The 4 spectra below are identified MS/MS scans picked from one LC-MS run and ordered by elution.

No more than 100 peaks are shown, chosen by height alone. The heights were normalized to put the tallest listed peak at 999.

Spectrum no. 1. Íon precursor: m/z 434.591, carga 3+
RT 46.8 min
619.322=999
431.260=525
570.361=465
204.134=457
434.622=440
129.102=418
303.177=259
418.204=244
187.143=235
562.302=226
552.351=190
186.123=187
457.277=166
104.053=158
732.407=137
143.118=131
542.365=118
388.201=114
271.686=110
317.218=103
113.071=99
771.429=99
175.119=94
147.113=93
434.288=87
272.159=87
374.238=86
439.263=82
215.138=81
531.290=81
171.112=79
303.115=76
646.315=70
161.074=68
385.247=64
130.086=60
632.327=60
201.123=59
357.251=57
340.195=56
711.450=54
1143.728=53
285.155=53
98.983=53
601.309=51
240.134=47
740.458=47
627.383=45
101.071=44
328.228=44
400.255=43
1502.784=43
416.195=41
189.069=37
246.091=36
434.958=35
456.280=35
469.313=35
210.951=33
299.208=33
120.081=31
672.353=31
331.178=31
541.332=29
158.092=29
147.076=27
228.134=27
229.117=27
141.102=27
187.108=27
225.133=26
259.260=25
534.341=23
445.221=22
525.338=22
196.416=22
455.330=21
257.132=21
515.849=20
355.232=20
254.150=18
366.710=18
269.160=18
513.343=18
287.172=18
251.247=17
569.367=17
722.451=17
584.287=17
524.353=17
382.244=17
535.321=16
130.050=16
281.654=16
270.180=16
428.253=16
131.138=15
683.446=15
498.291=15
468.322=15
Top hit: GKTLGILGMGGIGK
Chance of being right: 99%
Fragment matches:
147.113	y1+
204.134	y2+
317.218	y3+
374.238	y4+
431.260	y5+
562.302	y6+
281.654	y6++
619.322	y7+
732.407	y8+
366.710	y8++
186.123	b2+
287.172	b3+
400.255	b4+
457.277	b5+
570.361	b6+
683.446	b7+
740.458	b8+
129.102	y1-H2O+
130.086	y1-NH3+
187.108	y2-NH3+
299.208	y3-H2O+
269.160	b3-H2O+
382.244	b4-H2O+
439.263	b5-H2O+
552.351	b6-H2O+
722.451	b8-H2O+
542.365	a6+
143.118	internal LG-CO
161.074	internal GM-CO
171.112	internal LG
187.143	internal TL-CO
189.069	internal GM
215.138	internal TL
228.134	internal GGI
246.091	internal GMG
254.150	internal TLG-H2O
272.159	internal TLG
285.155	internal GGIG
385.247	internal TLGI
104.053	imm(M)
Probably mixed in: VKLDLSDLDGAR, charge 3, m/z 434.57; its peaks: y1+ 175.119, y3+ 303.177, y4+ 418.204, b4+ 456.280, y5+ 531.290, b5+ 569.367, y6+ 646.315, b7+ 771.429

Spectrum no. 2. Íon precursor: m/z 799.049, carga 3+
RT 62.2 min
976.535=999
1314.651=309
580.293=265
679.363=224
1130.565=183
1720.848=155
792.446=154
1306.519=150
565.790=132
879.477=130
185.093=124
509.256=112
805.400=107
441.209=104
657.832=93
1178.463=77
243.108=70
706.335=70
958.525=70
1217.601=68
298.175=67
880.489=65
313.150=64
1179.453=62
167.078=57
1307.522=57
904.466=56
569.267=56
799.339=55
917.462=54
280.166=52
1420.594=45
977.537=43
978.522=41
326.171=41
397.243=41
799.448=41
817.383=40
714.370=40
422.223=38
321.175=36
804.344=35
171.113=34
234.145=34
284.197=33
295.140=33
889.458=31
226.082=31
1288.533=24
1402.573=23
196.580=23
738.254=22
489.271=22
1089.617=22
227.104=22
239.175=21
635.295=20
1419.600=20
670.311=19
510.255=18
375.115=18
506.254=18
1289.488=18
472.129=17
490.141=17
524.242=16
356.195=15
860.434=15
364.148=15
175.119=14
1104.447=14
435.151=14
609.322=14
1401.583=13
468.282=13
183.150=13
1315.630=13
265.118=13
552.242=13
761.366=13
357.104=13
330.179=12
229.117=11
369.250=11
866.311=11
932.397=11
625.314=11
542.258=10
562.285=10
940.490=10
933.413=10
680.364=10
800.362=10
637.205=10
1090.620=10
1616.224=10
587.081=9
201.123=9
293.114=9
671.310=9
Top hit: GAPSQQTFDGDSDLPSLVASTSSK
Chance of being right: 99%
Fragment matches:
234.145	y2+
321.175	y3+
422.223	y4+
509.256	y5+
580.293	y6+
679.363	y7+
792.446	y8+
879.477	y9+
976.535	y10+
1089.617	y11+
313.150	b4+
441.209	b5+
569.267	b6+
670.311	b7+
817.383	b8+
1104.447	b11+
1306.519	b13+
1419.600	b14+
562.285	y6-H2O+
958.525	y10-H2O+
295.140	b4-H2O+
552.242	b6-NH3+
1289.488	b13-NH3+
1401.583	b14-H2O+
1402.573	b14-NH3+
171.113	internal VA
185.093	internal PS
201.123	internal SL
229.117	internal DL
280.166	internal LPS-H2O
284.197	internal LVA
298.175	internal LPS
326.171	internal DLP
364.148	internal TFD
375.115	internal DGDS
397.243	internal PSLV
435.151	internal FDGD
468.282	internal PSLVA
542.258	internal PSQQT
510.255	y5+ M+1
671.310	b7+ M+1
680.364	y7+ M+1
977.537	y10+ M+1
1090.620	y11+ M+1
1307.522	b13+ M+1

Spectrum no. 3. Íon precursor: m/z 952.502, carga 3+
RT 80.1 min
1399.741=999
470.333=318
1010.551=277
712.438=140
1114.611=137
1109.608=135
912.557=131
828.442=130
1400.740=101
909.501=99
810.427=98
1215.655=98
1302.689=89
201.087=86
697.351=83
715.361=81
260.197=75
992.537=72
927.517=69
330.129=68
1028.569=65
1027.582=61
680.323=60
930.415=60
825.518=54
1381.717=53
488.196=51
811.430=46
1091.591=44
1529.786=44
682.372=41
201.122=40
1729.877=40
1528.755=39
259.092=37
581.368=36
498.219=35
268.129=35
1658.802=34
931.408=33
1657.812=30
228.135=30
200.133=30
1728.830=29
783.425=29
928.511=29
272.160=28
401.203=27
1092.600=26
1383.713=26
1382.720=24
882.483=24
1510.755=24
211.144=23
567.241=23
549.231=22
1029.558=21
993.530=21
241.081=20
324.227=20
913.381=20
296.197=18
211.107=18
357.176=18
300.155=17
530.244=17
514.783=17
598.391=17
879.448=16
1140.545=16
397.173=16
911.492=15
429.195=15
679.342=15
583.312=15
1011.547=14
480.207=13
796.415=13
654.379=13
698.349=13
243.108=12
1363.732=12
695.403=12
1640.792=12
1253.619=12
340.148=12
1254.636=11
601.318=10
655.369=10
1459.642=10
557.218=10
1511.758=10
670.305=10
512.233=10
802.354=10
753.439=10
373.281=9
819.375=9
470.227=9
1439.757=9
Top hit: QVEGTSLLVTVAEEPSTSDSINQPILK
Chance of being right: 99%
Fragment matches:
260.197	y2+
373.281	y3+
470.333	y4+
598.391	y5+
712.438	y6+
825.518	y7+
912.557	y8+
1027.582	y9+
1114.611	y10+
1215.655	y11+
1302.689	y12+
1399.741	y13+
1657.812	y15+
228.135	b2+
357.176	b3+
715.361	b7+
828.442	b8+
927.517	b9+
1028.569	b10+
581.368	y5-NH3+
695.403	y6-NH3+
1381.717	y13-H2O+
1640.792	y15-NH3+
211.107	b2-NH3+
340.148	b3-NH3+
397.173	b4-NH3+
498.219	b5-NH3+
697.351	b7-H2O+
810.427	b8-H2O+
909.501	b9-H2O+
1010.551	b10-H2O+
1109.608	b11-H2O+
201.087	internal AE
201.122	internal SL
211.144	internal PI
241.081	internal EE-H2O
243.108	internal NQ
259.092	internal EE
272.160	internal TVA
300.155	internal VAE
324.227	internal PIL
330.129	internal AEE
401.203	internal TVAE
429.195	internal VAEE
488.196	internal PSTSD
698.349	b7-H2O+ M+1
811.430	b8-H2O+ M+1
1011.547	b10-H2O+ M+1
1382.720	y13-H2O+ M+1
1383.713	y13-H2O+ M+2
1400.740	y13+ M+1
1658.802	y15+ M+1

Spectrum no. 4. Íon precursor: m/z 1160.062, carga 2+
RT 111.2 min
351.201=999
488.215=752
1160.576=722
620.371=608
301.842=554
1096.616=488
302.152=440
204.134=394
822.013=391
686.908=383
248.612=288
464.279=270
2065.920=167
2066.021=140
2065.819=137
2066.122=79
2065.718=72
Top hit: PGFADSFWSNDYAAGLGVLFGK
Chance of being right: 90%
Fragment matches:
204.134	y2+
351.201	y3+
464.279	y4+
620.371	y6+
302.152	b3+
488.215	b5+

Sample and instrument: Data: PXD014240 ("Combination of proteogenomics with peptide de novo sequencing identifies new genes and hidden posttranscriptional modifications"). Taxon: Sordaria macrospora. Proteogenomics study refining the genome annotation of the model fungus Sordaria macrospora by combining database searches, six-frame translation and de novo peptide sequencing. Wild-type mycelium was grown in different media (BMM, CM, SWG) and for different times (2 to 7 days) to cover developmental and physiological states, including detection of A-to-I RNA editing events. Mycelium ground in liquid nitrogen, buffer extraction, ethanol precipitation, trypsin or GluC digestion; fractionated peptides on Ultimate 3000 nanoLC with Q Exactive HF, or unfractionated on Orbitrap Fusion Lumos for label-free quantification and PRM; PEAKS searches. Experimental condition: strain: R19027 (wild type); genotype: wild type; genome: PRJNA391581; material: mycelium; time: 7 days; medium: BMM liquid medium; method: trypsin digestion, pH 8. Digestion was done with trypsin.